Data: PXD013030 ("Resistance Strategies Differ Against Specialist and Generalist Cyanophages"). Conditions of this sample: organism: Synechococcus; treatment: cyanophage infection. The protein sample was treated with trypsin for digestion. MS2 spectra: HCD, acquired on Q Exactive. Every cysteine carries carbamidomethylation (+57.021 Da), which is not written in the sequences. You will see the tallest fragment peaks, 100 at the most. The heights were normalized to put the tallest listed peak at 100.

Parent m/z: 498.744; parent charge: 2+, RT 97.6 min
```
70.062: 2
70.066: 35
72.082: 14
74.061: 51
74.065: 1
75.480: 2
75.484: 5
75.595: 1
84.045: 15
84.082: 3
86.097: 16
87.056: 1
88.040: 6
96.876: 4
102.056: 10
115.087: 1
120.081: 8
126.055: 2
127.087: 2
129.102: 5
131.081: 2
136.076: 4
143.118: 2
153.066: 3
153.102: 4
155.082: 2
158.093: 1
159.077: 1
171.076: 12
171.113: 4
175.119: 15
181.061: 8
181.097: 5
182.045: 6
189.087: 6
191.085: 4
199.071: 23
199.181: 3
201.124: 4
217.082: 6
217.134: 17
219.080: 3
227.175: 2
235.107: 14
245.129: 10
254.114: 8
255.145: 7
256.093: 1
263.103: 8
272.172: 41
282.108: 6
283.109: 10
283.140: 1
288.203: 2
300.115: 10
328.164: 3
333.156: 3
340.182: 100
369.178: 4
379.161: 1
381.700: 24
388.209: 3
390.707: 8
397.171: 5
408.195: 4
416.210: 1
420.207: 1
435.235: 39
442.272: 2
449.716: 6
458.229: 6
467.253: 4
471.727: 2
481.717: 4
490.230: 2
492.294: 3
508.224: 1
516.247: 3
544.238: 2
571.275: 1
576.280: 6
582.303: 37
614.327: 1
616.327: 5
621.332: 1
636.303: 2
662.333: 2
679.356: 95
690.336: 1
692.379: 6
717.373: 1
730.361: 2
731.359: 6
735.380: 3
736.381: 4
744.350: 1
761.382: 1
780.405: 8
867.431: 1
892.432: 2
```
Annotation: 175.119 -> y1 +R, 272.172 -> y2 +P, 435.235 -> y3 +Y, 582.303 -> y4 +F, 679.356 -> y5 +P, 340.182 -> y5++, 780.405 -> y6 +T, 390.707 -> y6++, 867.431 -> y7 +S, 217.082 -> b2 +ES, 158.093 -> y1-NH3, 255.145 -> y2-NH3, 283.140 -> y4-NH3++, 662.333 -> y5-NH3, 381.700 -> y6-H2O++, 199.071 -> b2-H2O, 397.171 -> b4-H2O, 544.238 -> b5-H2O, 102.056 -> a1, 189.087 -> a2, 490.230 -> prec-NH3++, 217.134 -> int PF-CO, 245.129 -> int PF, 408.195 -> int PFY, 70.066 -> P immonium, 74.061 -> T immonium, 84.045 -> E-H2O immonium, 120.081 -> F immonium, 136.076 -> Y immonium
Shortlist:
  ESTPFYPR: very high
Modified residues: none
Formula: C46H65N11O14
Backbone bonds with an ion: 7 of 7
Observed mass: 995.473 Da
Order not fixed by the main ion series: none